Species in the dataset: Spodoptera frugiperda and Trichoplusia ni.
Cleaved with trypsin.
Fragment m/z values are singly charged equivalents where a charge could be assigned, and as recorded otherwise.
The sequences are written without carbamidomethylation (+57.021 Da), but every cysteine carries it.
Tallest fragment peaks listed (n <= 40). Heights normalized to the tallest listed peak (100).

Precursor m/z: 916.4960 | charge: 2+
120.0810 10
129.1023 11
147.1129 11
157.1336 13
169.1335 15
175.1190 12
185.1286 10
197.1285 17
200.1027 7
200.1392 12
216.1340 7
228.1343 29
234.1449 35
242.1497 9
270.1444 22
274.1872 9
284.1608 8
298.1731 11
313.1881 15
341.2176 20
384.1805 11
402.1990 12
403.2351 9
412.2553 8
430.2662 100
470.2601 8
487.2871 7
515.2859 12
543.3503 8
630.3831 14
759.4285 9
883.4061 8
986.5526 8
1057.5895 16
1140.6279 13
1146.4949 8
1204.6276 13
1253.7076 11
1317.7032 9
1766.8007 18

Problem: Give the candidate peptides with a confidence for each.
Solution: SSINLLM(ox)ANLESLPVSK
Estimated confidence: 99%

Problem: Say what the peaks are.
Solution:
* 129.1023 = y_1-H2O
* 147.1129 = y_1
* 169.1335 = internal PV-CO
* 197.1285 = internal PV
* 200.1392 = internal IN-CO
* 216.1340 = y_2-H2O
* 228.1343 = internal IN
* 234.1449 = y_2
* 270.1444 = b_3-H2O
* 284.1608 = internal PVS
* 341.2176 = internal INL
* 402.1990 = b_4
* 412.2553 = y_4-H2O
* 430.2662 = y_4
* 487.2871 = a_5
* 515.2859 = b_5
* 543.3503 = y_5
* 630.3831 = y_6
* 759.4285 = y_7
* 986.5526 = y_9
* 1057.5895 = y_10
* 1140.6279 = y_11-CH4SO
* 1204.6276 = y_11
* 1253.7076 = y_12-CH4SO
* 1317.7032 = y_12

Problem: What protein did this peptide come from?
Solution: Calcium-dependent secretion activator isoform X1 (LOC118280637, A0A9R0DYS3, Spodoptera frugiperda), residues 374 to 390; number of other genes with the same peptide: 2.

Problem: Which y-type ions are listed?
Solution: y1, y2, y4, y5, y6, y7, y9, y10, y11 and y12.

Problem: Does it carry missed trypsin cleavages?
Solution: None present.